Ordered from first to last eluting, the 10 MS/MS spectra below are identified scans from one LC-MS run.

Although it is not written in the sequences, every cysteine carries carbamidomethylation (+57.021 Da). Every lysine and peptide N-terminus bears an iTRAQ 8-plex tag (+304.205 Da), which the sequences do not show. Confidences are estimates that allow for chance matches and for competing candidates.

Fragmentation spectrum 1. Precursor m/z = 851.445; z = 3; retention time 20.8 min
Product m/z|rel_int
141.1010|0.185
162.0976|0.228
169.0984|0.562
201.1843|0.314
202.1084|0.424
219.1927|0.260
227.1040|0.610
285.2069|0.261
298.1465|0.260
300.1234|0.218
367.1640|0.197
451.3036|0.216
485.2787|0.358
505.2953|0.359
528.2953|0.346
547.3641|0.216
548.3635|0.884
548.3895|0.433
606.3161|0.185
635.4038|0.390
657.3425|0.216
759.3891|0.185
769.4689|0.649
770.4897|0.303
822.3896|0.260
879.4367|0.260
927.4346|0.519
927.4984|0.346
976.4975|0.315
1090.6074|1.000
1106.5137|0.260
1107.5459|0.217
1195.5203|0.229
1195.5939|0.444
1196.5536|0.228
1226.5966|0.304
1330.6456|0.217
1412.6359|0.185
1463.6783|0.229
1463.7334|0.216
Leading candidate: AETSEGSGTAPAVPEASASPK
Conf.: 90%
Matched peaks: 548.36 y2, 635.40 y3, 1090.61 y8, 505.30 b2, 879.44 b6, 1195.59 b10, 1106.51 b9-18

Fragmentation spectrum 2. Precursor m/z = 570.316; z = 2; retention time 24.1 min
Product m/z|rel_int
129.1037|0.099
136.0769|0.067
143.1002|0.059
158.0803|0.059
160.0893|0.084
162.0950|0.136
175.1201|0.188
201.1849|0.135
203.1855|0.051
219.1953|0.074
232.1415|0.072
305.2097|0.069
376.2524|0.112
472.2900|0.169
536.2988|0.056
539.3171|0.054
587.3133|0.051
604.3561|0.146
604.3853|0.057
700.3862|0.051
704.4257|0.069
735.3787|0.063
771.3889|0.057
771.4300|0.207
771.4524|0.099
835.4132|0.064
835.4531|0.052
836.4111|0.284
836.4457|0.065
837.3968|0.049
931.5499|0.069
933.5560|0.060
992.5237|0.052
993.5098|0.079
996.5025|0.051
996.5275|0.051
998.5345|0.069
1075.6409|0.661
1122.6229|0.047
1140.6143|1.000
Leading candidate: ALDLTM[Oxidation]R
Conf.: 90%
Matched peaks: 175.12 y1, 376.25 b1, 604.36 b3, 472.29 y4-64, 587.31 y5-64

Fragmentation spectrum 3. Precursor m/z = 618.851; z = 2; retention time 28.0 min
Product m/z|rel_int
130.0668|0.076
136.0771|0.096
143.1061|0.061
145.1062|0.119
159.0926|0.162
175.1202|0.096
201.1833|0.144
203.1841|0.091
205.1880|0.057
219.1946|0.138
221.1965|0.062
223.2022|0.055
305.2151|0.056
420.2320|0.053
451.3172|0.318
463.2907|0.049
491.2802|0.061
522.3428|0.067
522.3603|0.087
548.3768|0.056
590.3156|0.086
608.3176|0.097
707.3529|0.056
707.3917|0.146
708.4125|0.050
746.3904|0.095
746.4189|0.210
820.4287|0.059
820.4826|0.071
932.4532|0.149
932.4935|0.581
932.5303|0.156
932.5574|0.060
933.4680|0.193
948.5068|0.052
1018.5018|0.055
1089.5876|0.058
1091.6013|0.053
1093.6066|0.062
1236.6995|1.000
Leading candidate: WGTSGLVGR
Conf.: 90%
Matched peaks: 175.12 y1, 746.42 y8, 463.29 a1, 1236.70 parent, 159.09 imm. W, 305.22 whole tag

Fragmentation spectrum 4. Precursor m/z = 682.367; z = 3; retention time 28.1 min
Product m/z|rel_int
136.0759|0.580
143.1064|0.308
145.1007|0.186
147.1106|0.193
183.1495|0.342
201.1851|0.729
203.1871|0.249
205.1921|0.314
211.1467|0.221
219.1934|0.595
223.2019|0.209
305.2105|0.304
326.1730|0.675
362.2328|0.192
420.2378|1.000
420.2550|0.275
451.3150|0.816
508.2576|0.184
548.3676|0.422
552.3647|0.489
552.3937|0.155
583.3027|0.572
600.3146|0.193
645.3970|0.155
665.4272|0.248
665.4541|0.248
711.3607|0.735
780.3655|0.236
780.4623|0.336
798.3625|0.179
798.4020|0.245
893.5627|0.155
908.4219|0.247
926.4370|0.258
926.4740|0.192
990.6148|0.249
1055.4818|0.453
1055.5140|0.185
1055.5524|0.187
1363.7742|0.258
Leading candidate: DYQSQEPLDLTK
Conf.: 99%
Matched peaks: 451.32 y1, 552.36 y2, 665.45 y3, 780.46 y4, 893.56 y5, 990.61 y6, 420.24 b1, 583.30 b2, 711.36 b3, 798.40 b4, 926.44 b5, 1055.48 b6, 326.17 int(PLD), 136.08 imm. Y, 305.21 whole tag

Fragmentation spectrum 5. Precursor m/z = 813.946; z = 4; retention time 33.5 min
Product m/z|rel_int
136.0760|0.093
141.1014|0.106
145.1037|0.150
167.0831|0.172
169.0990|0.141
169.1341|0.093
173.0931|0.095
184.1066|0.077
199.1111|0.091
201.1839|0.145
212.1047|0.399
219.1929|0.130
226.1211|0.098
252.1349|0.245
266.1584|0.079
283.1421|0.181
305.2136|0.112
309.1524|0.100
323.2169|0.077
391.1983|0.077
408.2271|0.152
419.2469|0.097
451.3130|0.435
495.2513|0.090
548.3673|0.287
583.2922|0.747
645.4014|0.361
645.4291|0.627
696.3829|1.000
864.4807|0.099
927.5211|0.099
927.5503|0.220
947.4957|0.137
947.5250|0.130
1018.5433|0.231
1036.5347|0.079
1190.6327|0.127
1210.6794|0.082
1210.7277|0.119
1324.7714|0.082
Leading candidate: YDIPATAATAASPTPNPVPSVPANPPK
Conf.: 90%
Matched peaks: 451.31 y1, 548.37 y2, 645.43 y3, 323.22 y3(2+), 927.55 y6, 1210.73 y9, 583.29 b2, 696.38 b3, 864.48 b5, 947.53 b6-18, 1018.54 b7-18, 1190.63 b9-18, 309.15 int(PNP), 136.08 imm. Y, 305.21 whole tag

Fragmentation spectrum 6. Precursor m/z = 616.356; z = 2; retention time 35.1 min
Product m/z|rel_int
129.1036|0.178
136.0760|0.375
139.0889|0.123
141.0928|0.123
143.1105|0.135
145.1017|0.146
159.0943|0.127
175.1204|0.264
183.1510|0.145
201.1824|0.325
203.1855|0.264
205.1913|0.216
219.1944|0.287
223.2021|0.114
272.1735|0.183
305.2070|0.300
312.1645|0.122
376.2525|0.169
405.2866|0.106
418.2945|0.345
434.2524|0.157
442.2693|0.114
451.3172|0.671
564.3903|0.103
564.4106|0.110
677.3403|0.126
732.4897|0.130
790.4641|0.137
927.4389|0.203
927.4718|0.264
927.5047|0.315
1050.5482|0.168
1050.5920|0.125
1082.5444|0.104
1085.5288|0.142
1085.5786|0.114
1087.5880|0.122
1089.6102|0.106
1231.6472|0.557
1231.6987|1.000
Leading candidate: EGWLLGPR
Conf.: 90%
Matched peaks: 175.12 y1, 272.17 y2, 442.27 y4, 434.25 b1, 312.16 y3-17, 159.09 imm. W

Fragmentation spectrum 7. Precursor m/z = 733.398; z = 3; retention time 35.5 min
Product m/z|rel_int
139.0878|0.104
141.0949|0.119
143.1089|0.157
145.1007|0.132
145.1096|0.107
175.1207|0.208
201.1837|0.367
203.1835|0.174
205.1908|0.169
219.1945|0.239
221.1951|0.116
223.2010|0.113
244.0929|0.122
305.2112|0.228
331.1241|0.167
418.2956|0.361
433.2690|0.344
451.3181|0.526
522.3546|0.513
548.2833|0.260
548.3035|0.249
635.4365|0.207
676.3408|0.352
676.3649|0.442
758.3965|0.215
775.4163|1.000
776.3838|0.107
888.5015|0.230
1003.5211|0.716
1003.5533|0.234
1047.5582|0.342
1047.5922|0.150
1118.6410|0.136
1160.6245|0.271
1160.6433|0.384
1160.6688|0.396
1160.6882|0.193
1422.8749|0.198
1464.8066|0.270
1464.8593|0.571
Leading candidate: QDQVLDVSGADMLAK
Conf.: 99%
Matched peaks: 451.32 y1, 522.35 y2, 635.44 y3, 433.27 b1, 548.30 b2, 676.36 b3, 775.42 b4, 888.50 b5, 1003.52 b6, 758.40 b4-17, 244.09 int(GAD), 331.12 int(SGAD), 305.21 whole tag

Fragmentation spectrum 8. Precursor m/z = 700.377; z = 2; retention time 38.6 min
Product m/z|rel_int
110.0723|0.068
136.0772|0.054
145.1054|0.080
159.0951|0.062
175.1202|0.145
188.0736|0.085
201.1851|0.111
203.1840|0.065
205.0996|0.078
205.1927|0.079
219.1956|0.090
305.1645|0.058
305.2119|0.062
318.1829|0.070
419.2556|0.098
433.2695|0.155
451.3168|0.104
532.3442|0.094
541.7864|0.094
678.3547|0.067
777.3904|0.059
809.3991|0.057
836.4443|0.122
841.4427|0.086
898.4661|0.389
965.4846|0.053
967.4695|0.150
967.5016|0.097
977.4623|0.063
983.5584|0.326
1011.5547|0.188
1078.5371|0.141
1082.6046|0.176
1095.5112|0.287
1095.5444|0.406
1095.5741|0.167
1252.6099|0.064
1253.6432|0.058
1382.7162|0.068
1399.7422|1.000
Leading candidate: QMNMVGLFR
Conf.: 90%
Matched peaks: 175.12 y1, 836.44 y7, 967.47 y8, 433.27 b1, 678.35 b3, 809.40 b4, 965.48 b6, 305.16 y2-17, 1399.74 parent, 305.21 whole tag

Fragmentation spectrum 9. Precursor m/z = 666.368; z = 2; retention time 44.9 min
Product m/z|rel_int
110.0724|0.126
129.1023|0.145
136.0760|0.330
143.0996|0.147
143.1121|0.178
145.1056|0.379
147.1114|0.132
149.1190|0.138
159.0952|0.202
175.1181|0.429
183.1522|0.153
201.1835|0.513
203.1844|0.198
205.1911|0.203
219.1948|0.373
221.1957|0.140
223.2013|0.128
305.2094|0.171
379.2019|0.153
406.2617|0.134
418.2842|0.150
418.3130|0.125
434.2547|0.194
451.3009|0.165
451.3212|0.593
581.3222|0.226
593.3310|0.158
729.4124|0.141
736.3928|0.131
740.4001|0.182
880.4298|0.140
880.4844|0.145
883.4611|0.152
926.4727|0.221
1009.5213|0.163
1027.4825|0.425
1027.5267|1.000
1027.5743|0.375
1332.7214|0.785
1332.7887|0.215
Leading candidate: TWFGTFIR
Conf.: 90%
Matched peaks: 175.12 y1, 593.33 y5, 740.40 y6, 926.47 y7, 406.26 b1, 305.21 whole tag

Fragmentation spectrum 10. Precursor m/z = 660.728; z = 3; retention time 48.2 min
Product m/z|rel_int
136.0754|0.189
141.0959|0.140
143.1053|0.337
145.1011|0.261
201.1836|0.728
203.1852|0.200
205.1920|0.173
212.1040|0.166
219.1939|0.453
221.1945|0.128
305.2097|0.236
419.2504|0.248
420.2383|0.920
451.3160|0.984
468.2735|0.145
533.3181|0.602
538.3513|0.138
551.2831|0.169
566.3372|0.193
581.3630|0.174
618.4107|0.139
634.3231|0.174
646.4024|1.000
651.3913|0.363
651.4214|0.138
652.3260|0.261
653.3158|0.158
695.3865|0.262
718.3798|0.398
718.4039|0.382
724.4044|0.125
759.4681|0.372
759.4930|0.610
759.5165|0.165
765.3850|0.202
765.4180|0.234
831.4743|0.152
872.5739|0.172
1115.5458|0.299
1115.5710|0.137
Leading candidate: DLILLGATAIEDK
Conf.: 99%
Matched peaks: 451.32 y1, 566.34 y2, 695.39 y3, 420.24 b1, 533.32 b2, 646.40 b3, 759.49 b4, 872.57 b5, 618.41 a3, 305.21 whole tag

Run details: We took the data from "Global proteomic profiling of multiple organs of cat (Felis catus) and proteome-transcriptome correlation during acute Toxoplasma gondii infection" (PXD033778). Sampled organism(s): Felis catus. Recorded for this sample: time: 7 days post-infection. Proteins were subjected to digestion with trypsin. The data come from TripleTOF 5600.